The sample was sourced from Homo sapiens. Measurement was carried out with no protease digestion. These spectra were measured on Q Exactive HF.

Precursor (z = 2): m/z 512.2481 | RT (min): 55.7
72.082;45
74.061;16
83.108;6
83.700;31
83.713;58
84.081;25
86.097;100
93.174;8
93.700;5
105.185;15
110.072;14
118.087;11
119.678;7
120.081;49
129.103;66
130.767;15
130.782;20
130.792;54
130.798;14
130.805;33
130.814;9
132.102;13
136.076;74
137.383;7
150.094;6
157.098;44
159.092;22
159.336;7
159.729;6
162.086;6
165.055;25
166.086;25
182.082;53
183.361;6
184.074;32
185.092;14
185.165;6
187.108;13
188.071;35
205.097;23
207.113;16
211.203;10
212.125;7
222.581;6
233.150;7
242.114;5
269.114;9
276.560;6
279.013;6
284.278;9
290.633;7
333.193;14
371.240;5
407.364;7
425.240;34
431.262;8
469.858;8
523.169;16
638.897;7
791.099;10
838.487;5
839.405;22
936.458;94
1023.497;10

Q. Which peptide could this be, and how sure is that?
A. SPGSQFSKW [99%]

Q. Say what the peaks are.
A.
- imm(K-NH3), 84.081
- imm(F), 120.081
- a2, 157.098
- imm(W), 159.092
- b2, 185.092
- y1, 205.097
- b3, 242.114
- y2, 333.193
- y7, 839.405
- y8, 936.458
- precursor, 1023.497

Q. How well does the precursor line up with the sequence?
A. The expected m/z is 512.2483, making the error -0.5 ppm.